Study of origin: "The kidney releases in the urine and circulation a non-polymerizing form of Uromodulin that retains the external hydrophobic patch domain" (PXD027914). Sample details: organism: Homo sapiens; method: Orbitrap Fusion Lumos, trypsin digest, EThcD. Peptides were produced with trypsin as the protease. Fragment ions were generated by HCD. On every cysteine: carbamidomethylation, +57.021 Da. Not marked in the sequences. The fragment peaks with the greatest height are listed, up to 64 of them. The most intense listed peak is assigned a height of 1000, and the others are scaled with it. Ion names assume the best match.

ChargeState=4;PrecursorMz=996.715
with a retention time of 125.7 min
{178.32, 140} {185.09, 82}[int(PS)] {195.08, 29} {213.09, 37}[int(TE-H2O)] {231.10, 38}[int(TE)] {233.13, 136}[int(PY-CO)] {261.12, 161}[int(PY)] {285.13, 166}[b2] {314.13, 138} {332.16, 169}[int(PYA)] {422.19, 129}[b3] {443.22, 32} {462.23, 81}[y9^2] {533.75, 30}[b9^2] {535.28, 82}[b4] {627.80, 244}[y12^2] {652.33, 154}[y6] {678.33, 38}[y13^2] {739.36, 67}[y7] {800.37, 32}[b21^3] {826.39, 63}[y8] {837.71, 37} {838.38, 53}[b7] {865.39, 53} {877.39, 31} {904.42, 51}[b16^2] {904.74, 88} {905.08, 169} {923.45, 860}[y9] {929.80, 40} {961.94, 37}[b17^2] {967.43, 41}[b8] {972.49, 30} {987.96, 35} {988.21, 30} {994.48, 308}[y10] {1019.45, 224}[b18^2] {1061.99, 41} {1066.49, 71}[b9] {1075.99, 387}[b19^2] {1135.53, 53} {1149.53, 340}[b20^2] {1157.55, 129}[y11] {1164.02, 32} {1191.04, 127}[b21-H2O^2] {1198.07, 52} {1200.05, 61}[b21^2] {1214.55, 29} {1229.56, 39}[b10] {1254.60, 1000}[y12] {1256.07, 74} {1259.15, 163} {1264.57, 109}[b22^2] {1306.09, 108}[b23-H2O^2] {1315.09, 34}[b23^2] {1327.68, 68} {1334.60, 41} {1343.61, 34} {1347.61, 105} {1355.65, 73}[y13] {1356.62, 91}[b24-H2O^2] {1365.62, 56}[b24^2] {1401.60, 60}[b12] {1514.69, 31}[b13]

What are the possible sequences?
FHHISTDEVYGDLHGVDDLFTETTPYAPSSPYSASK, 0.99